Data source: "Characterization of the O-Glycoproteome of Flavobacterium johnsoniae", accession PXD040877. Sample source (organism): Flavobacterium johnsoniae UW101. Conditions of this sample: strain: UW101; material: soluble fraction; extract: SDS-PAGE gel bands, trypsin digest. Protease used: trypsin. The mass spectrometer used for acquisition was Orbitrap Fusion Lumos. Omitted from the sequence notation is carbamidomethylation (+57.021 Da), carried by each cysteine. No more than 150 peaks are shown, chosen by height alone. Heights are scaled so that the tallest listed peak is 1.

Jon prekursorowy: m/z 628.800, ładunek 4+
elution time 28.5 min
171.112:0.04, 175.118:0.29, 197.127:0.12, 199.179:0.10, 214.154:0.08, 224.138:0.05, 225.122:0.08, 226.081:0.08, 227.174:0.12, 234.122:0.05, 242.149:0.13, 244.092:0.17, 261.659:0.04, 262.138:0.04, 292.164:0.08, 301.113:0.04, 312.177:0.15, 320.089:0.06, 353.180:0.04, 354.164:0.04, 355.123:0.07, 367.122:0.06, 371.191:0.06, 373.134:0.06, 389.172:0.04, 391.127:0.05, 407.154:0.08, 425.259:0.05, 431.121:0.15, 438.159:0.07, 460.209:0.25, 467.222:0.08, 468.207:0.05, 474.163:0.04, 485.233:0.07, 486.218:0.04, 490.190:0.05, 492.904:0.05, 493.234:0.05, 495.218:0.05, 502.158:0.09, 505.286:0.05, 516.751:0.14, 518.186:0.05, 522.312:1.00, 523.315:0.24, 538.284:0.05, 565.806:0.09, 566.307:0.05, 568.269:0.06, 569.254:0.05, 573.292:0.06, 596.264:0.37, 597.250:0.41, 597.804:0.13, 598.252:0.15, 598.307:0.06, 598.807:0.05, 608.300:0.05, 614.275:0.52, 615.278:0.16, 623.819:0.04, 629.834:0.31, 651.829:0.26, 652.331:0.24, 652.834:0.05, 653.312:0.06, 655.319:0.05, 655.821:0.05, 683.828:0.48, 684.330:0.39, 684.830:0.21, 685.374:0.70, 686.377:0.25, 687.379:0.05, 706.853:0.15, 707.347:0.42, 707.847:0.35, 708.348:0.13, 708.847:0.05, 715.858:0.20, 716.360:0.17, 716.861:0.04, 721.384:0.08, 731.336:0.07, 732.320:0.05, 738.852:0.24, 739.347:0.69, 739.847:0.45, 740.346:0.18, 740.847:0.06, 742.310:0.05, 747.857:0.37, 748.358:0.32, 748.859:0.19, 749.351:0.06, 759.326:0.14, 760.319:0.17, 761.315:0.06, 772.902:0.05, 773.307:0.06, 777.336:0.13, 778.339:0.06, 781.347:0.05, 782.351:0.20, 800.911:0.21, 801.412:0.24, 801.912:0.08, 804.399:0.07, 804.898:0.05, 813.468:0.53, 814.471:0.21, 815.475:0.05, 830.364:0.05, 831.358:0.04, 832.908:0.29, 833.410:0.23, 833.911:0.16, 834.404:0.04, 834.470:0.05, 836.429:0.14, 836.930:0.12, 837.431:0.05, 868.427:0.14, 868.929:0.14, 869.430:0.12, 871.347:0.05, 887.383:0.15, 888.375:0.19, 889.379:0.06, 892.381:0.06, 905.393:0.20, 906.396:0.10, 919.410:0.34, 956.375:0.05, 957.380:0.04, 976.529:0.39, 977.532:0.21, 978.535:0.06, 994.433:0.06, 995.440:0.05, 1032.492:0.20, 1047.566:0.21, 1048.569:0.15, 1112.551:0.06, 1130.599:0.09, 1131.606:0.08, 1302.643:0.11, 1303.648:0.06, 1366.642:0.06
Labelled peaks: 175.12 = y1; 312.18 = y2; 425.26 = y3; 522.31 = y4; 261.66 = y4^2+; 685.37 = y5; 813.47 = y6; 976.53 = y7; 1047.57 = y8; 597.80 = y9^2+; 655.32 = y10^2+; 1366.64 = y11; 683.83 = y11^2+; 747.86 = y12^2+; 804.40 = y13^2+; 832.91 = y14^2+; 868.43 = y15^2+; 242.15 = b2; 371.19 = b3; 485.23 = b4; 614.28 = b5; 777.34 = b6; 905.39 = b8; 505.29 = y4-17; 1130.60 = y9-64; 565.81 = y9-64^2+; 1302.64 = y11-64; 651.83 = y11-64^2+; 715.86 = y12-64^2+; 738.85 = y12-18^2+; 739.35 = y12-17^2+; 800.91 = y14-64^2+; 836.43 = y15-64^2+; 224.14 = b2-18; 225.12 = b2-17; 353.18 = b3-18; 354.16 = b3-17; 467.22 = b4-18; 468.21 = b4-17; 596.26 = b5-18; 597.25 = b5-17; 759.33 = b6-18; 830.36 = b7-18; 887.38 = b8-18; 888.38 = b8-17; 214.15 = a2; 171.11 = int. GI; 226.08 = int. EN-18; 244.09 = int. EN; 292.16 = int. YK; 301.11 = int. QGD; 320.09 = int. GDM[+15.9949]; 355.12 = int. ENE-18; 373.13 = int. ENE; 391.13 = int. GDM[+15.9949]A; 407.15 = int. NEY; 486.22 = int. LENE; 523.32 = y4 isotope; 566.31 = y9-64^2+ isotope; 598.25 = b5-17 isotope; 598.31 = y9^2+ isotope; 598.81 = y9^2+ 2nd isotope; 615.28 = b5 isotope; 652.33 = y11-64^2+ isotope; 652.83 = y11-64^2+ 2nd isotope; 655.82 = y10^2+ isotope; 684.33 = y11^2+ isotope; 684.83 = y11^2+ 2nd isotope; 686.38 = y5 isotope; 687.38 = y5 2nd isotope; 716.36 = y12-64^2+ isotope; 716.86 = y12-64^2+ 2nd isotope; 739.85 = y12-17^2+ isotope; 740.35 = y12-17^2+ 2nd isotope; 740.85 = y12-17^2+ 3rd isotope; 748.36 = y12^2+ isotope; 748.86 = y12^2+ 2nd isotope; 778.34 = b6 isotope; 801.41 = y14-64^2+ isotope; 801.91 = y14-64^2+ 2nd isotope; 804.90 = y13^2+ isotope; 814.47 = y6 isotope; 815.48 = y6 2nd isotope; 833.41 = y14^2+ isotope; 833.91 = y14^2+ 2nd isotope; 836.93 = y15-64^2+ isotope; 837.43 = y15-64^2+ 2nd isotope; 868.93 = y15^2+ isotope; 869.43 = y15^2+ 2nd isotope; 889.38 = b8-17 isotope; 906.40 = b8 isotope; 977.53 = y7 isotope; 978.54 = y7 2nd isotope; 1048.57 = y8 isotope; 1131.61 = y9-64 isotope; 1303.65 = y11-64 isotope
Interpretation: QLENEYAGIQGDM[+15.9949]AYKYPIHR
Probability correct: 99%
Modifications: oxidation on M13
Chemical formula: C111H166N30O35S
Monoisotopic mass: 2511.1853 Da
Cleavages seen: 19 of 20
Protein: Aspartate-semialdehyde dehydrogenase (asd, A5FKA9)
Protein's organism: Flavobacterium johnsoniae
Observed mass: 2511.171 Da